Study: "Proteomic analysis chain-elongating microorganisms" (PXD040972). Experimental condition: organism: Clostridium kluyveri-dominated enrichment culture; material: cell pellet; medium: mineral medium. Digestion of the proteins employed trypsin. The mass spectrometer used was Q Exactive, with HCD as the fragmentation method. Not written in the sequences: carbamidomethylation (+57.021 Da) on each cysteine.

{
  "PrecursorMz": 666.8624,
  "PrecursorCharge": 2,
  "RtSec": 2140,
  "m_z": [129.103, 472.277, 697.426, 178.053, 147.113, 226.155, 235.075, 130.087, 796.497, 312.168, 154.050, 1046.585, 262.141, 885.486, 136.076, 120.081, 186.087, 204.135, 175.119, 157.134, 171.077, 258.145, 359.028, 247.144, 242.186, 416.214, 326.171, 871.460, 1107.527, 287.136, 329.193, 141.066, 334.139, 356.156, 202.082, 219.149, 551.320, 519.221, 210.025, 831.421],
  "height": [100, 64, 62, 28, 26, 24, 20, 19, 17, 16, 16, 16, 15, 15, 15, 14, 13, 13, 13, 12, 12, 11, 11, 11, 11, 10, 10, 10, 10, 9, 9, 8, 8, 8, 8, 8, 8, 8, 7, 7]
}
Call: GGATSYVPKPIDK - near certain, 99%
Modified residues: none; Molecular formula: C60H97N15O19; Mass error: +1.3 ppm; Matched intensity: 55%; Observed mass: 1331.710 Da
Fragment annotation:
y1	147.113
y2	262.141
y4	472.277
y6	697.426
y7	796.497
y9	1046.585
b3	186.087
b4	287.136
y1-H2O	129.103
y1-NH3	130.087
b5-H2O	356.156
b6-H2O	519.221
internal-PID	326.171
internal-PKPID	551.320
imm. Y	136.076